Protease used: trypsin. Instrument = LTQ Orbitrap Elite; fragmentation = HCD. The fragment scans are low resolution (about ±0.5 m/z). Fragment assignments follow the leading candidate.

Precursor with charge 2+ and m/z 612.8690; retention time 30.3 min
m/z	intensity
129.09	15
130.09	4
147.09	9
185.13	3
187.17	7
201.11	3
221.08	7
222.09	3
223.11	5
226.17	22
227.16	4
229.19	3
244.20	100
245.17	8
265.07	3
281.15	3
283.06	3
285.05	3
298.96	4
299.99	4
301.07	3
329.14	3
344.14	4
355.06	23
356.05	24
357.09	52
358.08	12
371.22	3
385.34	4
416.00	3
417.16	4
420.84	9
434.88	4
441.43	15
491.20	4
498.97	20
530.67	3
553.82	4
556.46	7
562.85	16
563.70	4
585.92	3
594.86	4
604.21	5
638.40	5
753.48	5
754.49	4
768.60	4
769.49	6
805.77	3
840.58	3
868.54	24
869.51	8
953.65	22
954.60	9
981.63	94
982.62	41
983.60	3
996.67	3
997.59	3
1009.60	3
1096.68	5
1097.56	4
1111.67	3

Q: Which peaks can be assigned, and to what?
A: 147.09 -> y1 +K; 244.20 -> y2 +P; 357.09 -> y3 +I; 768.60 -> y7; 441.43 -> y8 2+ +L; 996.67 -> y9 +D; 498.97 -> y9 2+; 1111.67 -> y10 +D; 556.46 -> y10 2+; 229.19 -> b2 +ID; 344.14 -> b3 +D; 769.49 -> b7; 868.54 -> b8 +V; 981.63 -> b9 +I; 129.09 -> y1-H2O; 226.17 -> y2-H2O; 201.11 -> a2; 953.65 -> a9; 358.08 -> y3 iso1; 869.51 -> b8 iso1; 982.62 -> b9 iso1

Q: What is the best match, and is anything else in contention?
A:
#1 IDDLGRVVIPK - 99%

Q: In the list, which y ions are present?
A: y1, y2, y3, y7, y8, y9 and y10.

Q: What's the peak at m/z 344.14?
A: What appears at m/z 344.14 is b3, namely the first 3 residues (IDD), charge 1+.

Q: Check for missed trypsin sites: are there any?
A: 1 missed: after R6.

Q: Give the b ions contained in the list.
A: b2, b3, b7, b8 and b9.